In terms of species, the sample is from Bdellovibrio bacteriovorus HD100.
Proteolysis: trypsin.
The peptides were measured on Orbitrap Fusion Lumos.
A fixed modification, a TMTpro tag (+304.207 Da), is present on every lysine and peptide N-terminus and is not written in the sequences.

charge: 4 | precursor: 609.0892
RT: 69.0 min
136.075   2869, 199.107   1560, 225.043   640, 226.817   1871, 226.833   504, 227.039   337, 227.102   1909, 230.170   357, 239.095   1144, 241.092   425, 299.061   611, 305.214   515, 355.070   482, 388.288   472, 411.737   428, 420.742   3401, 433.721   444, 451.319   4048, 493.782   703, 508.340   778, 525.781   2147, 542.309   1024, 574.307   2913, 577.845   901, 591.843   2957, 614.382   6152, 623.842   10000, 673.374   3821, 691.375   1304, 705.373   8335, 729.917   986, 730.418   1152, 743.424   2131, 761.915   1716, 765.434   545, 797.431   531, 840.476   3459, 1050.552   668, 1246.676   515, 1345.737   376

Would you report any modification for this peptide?
Yes. Modification(s): oxidation on M1.

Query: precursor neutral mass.
2432.328 Da [(m/z − 1.00728) × 4].

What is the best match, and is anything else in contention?
M[Oxidation]REEIAPVYLAPEYK
Posterior probability: 99%

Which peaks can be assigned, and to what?
  451.319 y1
  614.382 y2
  743.424 y3
  840.476 y4
  420.742 y4²⁺
  433.721 b4²⁺
  1050.552 b6
  525.781 b6²⁺
  574.307 b7²⁺
  1246.676 b8
  623.842 b8²⁺
  705.373 b9²⁺
  761.915 b10²⁺
  797.431 b11²⁺
  411.737 y4-H2O²⁺
  1345.737 b9-CH4SO
  199.107 PE-CO internal
  227.102 PE internal
  136.075 immonium Y
  305.214 cleaved tag

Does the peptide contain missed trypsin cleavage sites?
Missed cleavage count: 1; located after R2.

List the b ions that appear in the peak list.
b4, b6, b7, b8, b9, b10 and b11.

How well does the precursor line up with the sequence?
From the calculated m/z, 609.0890, an error of +0.3 ppm follows.

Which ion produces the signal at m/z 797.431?
Identity of m/z 797.431: b11²⁺ - the first 11 residues (MREEIAPVYLA), charge 2+.